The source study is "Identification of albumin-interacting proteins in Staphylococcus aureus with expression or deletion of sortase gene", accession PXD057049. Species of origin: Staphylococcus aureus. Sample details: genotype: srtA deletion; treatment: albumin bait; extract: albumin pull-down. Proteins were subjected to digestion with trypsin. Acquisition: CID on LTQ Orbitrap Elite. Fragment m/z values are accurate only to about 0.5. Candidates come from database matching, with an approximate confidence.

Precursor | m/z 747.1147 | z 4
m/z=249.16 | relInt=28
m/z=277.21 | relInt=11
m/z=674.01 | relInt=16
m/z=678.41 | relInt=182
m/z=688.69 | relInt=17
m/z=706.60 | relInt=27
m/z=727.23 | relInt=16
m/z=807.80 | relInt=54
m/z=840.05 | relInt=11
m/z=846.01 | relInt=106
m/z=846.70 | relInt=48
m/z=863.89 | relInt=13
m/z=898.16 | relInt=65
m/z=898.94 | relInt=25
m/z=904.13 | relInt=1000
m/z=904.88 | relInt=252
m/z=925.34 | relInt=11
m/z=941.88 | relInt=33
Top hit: YIC(pam)ENQDSISSKLKEC(cam)C(cam)EKPLLEK (30%)
Observed mass: 2984.430 Da
Identified fragments:
m/z=249.16 | relInt=28 | annotation=a2
m/z=277.21 | relInt=11 | annotation=b2
m/z=674.01 | relInt=16 | annotation=unknown
m/z=678.41 | relInt=182 | annotation=unknown
m/z=688.69 | relInt=17 | annotation=unknown
m/z=706.60 | relInt=27 | annotation=unknown
m/z=727.23 | relInt=16 | annotation=unknown
m/z=807.80 | relInt=54 | annotation=unknown
m/z=840.05 | relInt=11 | annotation=unknown
m/z=846.01 | relInt=106 | annotation=y21+++
m/z=846.70 | relInt=48 | annotation=unknown
m/z=863.89 | relInt=13 | annotation=unknown
m/z=898.16 | relInt=65 | annotation=unknown
m/z=898.94 | relInt=25 | annotation=unknown
m/z=904.13 | relInt=1000 | annotation=y22+++ or b22+++
m/z=904.88 | relInt=252 | annotation=unknown
m/z=925.34 | relInt=11 | annotation=unknown
m/z=941.88 | relInt=33 | annotation=unknown